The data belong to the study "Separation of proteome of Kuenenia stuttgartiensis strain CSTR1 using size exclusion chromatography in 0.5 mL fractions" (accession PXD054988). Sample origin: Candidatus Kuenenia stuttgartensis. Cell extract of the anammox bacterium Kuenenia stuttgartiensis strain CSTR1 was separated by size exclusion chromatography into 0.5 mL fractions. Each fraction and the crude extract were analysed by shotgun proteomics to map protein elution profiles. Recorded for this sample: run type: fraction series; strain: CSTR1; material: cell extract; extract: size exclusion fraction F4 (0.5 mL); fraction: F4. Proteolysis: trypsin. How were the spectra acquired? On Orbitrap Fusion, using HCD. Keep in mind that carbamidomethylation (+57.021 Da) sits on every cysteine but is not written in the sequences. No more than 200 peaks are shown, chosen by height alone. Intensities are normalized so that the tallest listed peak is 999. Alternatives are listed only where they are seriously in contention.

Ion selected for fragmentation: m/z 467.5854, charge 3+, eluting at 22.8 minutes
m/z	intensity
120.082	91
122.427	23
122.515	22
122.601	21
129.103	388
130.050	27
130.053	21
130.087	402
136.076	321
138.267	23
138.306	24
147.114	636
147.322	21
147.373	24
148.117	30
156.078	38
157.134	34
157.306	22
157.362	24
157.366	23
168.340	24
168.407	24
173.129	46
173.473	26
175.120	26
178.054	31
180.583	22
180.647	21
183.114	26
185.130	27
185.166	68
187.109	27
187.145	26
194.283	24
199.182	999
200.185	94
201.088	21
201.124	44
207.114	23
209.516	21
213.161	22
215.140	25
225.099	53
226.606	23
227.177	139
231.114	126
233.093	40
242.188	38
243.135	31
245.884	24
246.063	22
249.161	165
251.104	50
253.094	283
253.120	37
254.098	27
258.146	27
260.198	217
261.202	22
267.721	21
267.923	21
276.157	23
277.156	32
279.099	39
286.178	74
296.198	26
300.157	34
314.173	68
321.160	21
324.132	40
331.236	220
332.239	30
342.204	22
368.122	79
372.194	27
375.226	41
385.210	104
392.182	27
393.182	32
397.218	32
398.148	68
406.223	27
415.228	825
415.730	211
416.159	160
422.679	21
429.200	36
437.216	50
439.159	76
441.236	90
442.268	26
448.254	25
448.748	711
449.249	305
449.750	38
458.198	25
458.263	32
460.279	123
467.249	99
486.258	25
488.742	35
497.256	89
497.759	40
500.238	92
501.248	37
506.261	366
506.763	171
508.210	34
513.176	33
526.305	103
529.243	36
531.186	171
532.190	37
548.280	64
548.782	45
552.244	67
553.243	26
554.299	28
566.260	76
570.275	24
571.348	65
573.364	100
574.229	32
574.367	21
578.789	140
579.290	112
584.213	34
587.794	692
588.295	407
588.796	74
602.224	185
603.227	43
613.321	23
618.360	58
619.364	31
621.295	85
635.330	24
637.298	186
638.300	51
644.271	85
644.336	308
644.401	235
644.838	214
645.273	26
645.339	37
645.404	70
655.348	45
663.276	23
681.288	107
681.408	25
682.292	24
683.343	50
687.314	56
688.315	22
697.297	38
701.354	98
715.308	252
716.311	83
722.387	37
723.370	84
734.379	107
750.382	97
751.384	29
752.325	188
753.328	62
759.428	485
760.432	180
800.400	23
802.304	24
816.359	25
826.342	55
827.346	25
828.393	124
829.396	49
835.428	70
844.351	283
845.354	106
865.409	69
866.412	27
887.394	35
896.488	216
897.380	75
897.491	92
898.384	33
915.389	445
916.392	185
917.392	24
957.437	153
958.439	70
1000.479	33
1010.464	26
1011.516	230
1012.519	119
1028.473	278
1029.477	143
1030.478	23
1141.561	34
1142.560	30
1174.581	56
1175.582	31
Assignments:
m/z 147.114: y1 +K
m/z 260.198: y2 +I
m/z 331.236: y3 +A
m/z 460.279: y4 +E
m/z 573.364: y5 +L
m/z 644.401: y6 +A
m/z 759.428: y7 +D
m/z 896.488: y8 +H
m/z 448.748: y8(2+)
m/z 1011.516: y9 +D
m/z 506.261: y9(2+)
m/z 1174.581: y10 +Y
m/z 587.794: y10(2+)
m/z 644.336: y11(2+) +I
m/z 227.177: b2 +II
m/z 828.393: b7
m/z 1141.561: b10 +LEA
m/z 129.103: y1-H2O
m/z 130.087: y1-NH3
m/z 242.188: y2-H2O
m/z 442.268: y4-H2O
m/z 497.256: y9-H2O(2+)
m/z 578.789: y10-H2O(2+)
m/z 635.330: y11-H2O(2+)
m/z 199.182: a2
m/z 800.400: a7
m/z 157.134: int. AL-CO
m/z 185.130: int. AL
m/z 201.088: int. EA
m/z 215.140: int. LE-CO
m/z 225.099: int. DH-CO
m/z 243.135: int. LE
m/z 249.161: int. IY-CO
m/z 251.104: int. YD-CO
m/z 253.094: int. DH
m/z 277.156: int. IY
m/z 279.099: int. YD
m/z 300.157: int. DAL
m/z 314.173: int. ALE
m/z 324.132: int. HDA
m/z 368.122: int. DHD
m/z 385.210: int. ALEA
m/z 392.182: int. IYD
m/z 416.159: int. YDH
m/z 429.200: int. DALE
m/z 437.216: int. HDAL
m/z 439.159: int. DHDA
m/z 529.243: int. IYDH
m/z 531.186: int. YDHD
m/z 136.076: immonium Y
m/z 148.117: y1 iso1
m/z 200.185: a2 iso1
m/z 254.098: int. DH iso1
m/z 261.202: y2 iso1
m/z 332.239: y3 iso1
m/z 449.249: y8(2+) iso1
m/z 449.750: y8(2+) iso2
m/z 497.759: y9-H2O(2+) iso1
m/z 506.763: y9(2+) iso1
m/z 532.190: int. YDHD iso1
m/z 574.367: y5 iso1
m/z 579.290: y10-H2O(2+) iso1
m/z 588.295: y10(2+) iso1
m/z 588.796: y10(2+) iso2
m/z 644.838: y11(2+) iso1
m/z 645.339: y11(2+) iso2
m/z 760.432: y7 iso1
m/z 829.396: b7 iso1
m/z 897.491: y8 iso1
m/z 1012.519: y9 iso1
m/z 1142.560: b10 iso1
m/z 1175.582: y10 iso1
Rank 1: IIYDHDALEAIK
Confidence: 99%
Could also be: nothing close
Mods: none | Chemical formula: C64H101N15O20 | Theoretical neutral mass: 1399.7347 Da | Precursor mass error: -0.3 ppm | Explained intensity: 57% | Bond coverage: 11 of 11 | Precursor neutral mass: 1399.734 Da | Order not fixed by the main ion series: none